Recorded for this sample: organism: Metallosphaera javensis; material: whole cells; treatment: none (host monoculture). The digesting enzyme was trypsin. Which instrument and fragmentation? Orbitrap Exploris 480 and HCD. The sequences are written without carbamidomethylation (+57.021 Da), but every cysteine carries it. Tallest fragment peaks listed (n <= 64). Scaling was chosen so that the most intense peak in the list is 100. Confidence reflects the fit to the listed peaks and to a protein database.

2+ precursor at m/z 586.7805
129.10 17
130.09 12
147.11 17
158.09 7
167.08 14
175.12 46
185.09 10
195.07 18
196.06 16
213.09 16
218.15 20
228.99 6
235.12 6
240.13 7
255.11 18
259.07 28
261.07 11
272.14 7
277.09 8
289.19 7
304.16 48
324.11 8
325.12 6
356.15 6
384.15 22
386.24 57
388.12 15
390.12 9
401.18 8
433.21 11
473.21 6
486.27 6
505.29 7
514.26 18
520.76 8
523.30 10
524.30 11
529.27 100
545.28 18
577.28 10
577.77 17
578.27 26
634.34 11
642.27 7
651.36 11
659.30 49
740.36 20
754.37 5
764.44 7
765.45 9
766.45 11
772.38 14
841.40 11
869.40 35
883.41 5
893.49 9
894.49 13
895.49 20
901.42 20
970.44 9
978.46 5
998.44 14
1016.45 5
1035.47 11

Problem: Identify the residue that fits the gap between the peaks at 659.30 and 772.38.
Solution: The gap comes to 113.08. The residue that fits is leucine or isoleucine (L/I), residue mass 113.08.

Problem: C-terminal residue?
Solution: The residue is arginine (R).

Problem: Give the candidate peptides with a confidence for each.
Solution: DREIPEEER
Assignment confidence: 0.99

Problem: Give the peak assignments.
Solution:
  529.27 y8++
  659.30 y5
  304.16 y2
  175.12 y1
  869.40 b7
  578.27 p-NH3++
  384.15 b3-NH3
  740.36 b6
  901.42 y7
  514.26 b4
  255.11 b2-NH3
  577.77 p-H2O++
  998.44 b8
  772.38 y6
  433.21 y3
  841.40 a7
  970.44 a8
  401.18 b3
  520.76 y8-NH3++
  642.27 y5-NH3
  272.14 b2
  158.09 y1-NH3
  486.27 a4
  754.37 y6-H2O
  883.41 y7-H2O

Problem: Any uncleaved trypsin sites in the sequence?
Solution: Yes: after R2 (1 in all).

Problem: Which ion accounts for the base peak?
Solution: It is y8++ at m/z 529.27: the last 8 residues (REIPEEER), charge 2+.

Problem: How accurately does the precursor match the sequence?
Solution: With a calculated m/z of 586.7807, the error comes to -0.4 ppm.